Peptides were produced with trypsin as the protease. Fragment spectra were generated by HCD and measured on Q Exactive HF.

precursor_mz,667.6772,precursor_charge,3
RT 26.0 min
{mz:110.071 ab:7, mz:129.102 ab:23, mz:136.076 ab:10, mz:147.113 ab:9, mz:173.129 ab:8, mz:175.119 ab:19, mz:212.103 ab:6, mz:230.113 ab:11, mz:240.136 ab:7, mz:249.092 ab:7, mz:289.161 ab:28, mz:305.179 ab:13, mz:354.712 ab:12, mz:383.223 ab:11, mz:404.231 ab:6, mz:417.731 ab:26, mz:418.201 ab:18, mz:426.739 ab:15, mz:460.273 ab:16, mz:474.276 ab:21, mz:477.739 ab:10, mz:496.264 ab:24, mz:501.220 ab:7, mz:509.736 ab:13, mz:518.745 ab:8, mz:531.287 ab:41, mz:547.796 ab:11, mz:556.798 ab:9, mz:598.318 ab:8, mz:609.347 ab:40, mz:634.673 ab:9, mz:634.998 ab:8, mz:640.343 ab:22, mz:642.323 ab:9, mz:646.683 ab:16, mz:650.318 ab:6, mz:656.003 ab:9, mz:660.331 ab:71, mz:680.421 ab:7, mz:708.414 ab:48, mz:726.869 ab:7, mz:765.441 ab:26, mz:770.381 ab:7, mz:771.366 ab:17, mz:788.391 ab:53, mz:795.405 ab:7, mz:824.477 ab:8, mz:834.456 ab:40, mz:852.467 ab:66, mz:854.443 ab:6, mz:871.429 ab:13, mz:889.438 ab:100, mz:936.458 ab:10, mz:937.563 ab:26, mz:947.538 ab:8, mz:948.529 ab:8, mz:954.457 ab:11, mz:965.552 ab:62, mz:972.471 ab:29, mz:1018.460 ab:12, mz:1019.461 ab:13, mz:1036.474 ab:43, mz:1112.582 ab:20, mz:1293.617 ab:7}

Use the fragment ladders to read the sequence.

Precursor at m/z 667.6772 and 3+, hence neutral mass 2000.010 Da.

y series, read from the C-terminus, beginning at water plus a proton (19.018):
y1 175.119: +156.101 = R
y2 289.161: +114.042 = N
y3 418.201: +129.040 = E
y4 531.287: +113.086 = L/I
y5 660.331: +129.044 = E
y6 788.391: +128.060 = Q
y7 889.438: +101.047 = T
y8 1036.474: +147.036 = M(+15.99)
y? 1293.617: +257.143 = a mass that would fit E + K, or R + T
MH+ - last y ion: 707.40 = residues left unassigned

b ions, from the N-terminus, starting at a proton (1.007):
b? 496.264: +495.257 = residues left unassigned
b? 609.347: +113.083 = L/I
b? 708.414: +99.067 = V
b? 765.441: +57.027 = G
b? 852.467: +87.026 = S
b? 965.552: +113.085 = L/I
b? 1112.582: +147.030 = M(+15.99)

From these steps alone: <495.257>LVGSLM(+15.99)TQELENR. L stands for leucine or isoleucine, which have the same mass.

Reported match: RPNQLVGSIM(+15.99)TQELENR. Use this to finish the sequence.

The gap of 495.257 is RPNQ, calculated 495.255.
Whole peptide: calculated 2000.011 Da, measured 2000.010.

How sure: very strong, 99%
Ions assigned:
ion	m/z
y1	175.119
int(PN)	212.103
int(TQ)	230.113
int(M(+15.99)T)	249.092
y2	289.161
b5 2+	305.179
b6 2+	354.712
b7 2+	383.223
b8-H2O 2+	417.731
y3	418.201
b8 2+	426.739
b9-H2O 2+	474.276
b4	496.264
y8-H2O 2+	509.736
y8 2+	518.745
y4	531.287
b10-H2O 2+	547.796
b10 2+	556.798
b11-H2O 2+	598.318
b5	609.347
y5-H2O	642.323
y5	660.331
a6	680.421
b6	708.414
b13-H2O 2+	726.869
b7	765.441
y6-H2O	770.381
y6-NH3	771.366
y6	788.391
a8	824.477
b8-H2O	834.456
b8	852.467
y7-H2O	871.429
y7	889.438
a9	937.563
b9-H2O	947.538
b9-NH3	948.529
b9	965.552
y8-CH4SO	972.471
y8-H2O	1018.460
y8-H2O iso1	1019.461
y8	1036.474
b10	1112.582
y11	1293.617